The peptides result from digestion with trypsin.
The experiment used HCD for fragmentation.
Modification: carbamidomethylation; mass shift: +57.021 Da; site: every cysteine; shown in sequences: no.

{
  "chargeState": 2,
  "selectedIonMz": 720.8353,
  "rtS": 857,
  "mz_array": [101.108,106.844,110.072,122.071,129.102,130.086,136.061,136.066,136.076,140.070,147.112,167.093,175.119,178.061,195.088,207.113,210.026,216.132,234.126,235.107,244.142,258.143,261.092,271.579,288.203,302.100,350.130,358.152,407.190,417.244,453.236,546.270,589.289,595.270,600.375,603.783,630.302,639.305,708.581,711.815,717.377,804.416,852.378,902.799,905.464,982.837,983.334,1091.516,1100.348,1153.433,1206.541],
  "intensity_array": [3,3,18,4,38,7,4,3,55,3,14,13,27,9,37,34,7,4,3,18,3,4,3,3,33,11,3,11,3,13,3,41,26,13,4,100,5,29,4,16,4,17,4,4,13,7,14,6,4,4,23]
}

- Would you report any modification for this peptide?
  Yes, record deamidation on N3.

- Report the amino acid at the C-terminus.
  R, arginine.

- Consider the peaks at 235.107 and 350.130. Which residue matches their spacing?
  Measured gap 115.023 versus residue mass 115.027: a match to asparagine (N) with deamidation.

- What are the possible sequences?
  YAN[+0.9840]GETSKGDELR
Match confidence: 99%
Also possible: nothing close

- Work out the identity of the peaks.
  603.783: y11++
136.076: imm. Y
546.270: y10++
207.113: a2+
288.203: y2+
639.305: y12++
175.119: y1+
589.289: y5+
1206.541: y11+
235.107: b2+
804.416: y7+
711.815: prec-H2O++
417.244: y3+
905.464: y8+
595.270: y11-NH3++
302.100: internal N[+0.9840]GE
1091.516: y10+
630.302: y12-H2O++
717.377: y6+
852.378: b8+
216.132: internal SK
101.108: imm. K
453.236: y8++
350.130: b3+

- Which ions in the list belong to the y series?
  y1, y2, y3, y5, y6, y7, y8, y10, y11 and y12.

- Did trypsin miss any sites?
  Missed cleavage count: 1; located after K8.

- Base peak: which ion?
  That peak, m/z 603.783, is y11++: the last 11 residues (NGETSKGDELR), charge 2+.